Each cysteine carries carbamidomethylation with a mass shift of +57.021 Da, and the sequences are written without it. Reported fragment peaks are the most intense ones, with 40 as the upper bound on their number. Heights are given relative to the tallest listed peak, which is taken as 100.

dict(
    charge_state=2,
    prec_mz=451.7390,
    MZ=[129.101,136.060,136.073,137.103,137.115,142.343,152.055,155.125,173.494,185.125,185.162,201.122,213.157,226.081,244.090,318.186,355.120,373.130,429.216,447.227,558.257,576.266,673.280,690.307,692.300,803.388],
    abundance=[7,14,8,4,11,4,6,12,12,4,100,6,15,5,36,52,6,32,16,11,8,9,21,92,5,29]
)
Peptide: VINEEYK[+8.0142] (very high, 99%)
Monoisotopic mass: 901.4636 Da | Precursor mass error: -0.2 ppm | Matched intensity: 88% | Stretches of unproven order: none
Fragment annotation: {"a2": 185.16, "y5": 690.31, "y2": 318.19, "NE internal": 244.09, "NEE internal": 373.13, "y6": 803.39, "y5-17": 673.28, "y3-18": 429.22, "b2": 213.16, "y1": 155.13, "y3": 447.23, "y1-18": 137.12, "y4": 576.27, "y4-18": 558.26, "immonium Y": 136.07, "NEE-18 internal": 355.12, "NE-18 internal": 226.08}

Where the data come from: Organism(s): Homo sapiens. The peptides were measured on Orbitrap Fusion.